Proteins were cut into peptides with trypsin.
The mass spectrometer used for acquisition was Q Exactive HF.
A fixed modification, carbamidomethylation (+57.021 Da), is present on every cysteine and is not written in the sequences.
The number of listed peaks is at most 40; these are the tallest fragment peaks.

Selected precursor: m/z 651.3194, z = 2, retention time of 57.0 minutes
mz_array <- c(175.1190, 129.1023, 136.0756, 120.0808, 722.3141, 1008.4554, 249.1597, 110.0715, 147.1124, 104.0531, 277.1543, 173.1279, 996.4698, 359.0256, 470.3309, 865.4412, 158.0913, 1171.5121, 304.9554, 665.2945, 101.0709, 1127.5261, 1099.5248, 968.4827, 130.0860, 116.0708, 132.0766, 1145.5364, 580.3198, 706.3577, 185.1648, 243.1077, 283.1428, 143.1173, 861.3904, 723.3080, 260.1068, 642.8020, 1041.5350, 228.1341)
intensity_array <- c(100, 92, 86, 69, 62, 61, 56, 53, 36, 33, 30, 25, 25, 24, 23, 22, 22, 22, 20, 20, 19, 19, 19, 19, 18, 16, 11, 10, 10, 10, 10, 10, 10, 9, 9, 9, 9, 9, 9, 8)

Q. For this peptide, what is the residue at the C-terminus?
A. Arginine, symbol R.

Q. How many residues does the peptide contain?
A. Peptide length = 10 residues.

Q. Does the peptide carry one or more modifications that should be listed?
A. No.

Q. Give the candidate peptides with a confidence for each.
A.
* LYFRGPMMMR - 0.99

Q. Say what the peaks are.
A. 104.05 = imm. M, 120.08 = imm. F, 136.08 = imm. Y, 158.09 = y1-NH3, 175.12 = y1, 249.16 = a2, 277.15 = b2, 580.32 = b4, 642.80 = precursor-NH3^2, 665.29 = y5, 722.31 = y6, 861.39 = y7-NH3, 865.44 = b7, 968.48 = a8, 996.47 = b8, 1008.46 = y8-NH3, 1099.52 = a9, 1127.53 = b9, 1171.51 = y9-NH3

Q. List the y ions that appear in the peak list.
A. y1, y5 and y6.

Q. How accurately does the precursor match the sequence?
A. theoretical_mz=651.3194; error=0.0 ppm.

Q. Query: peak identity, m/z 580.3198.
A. The peak at m/z 580.3198 belongs to b4, i.e. the first 4 residues (LYFR), charge 1+.

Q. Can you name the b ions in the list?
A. b2, b4, b7, b8 and b9.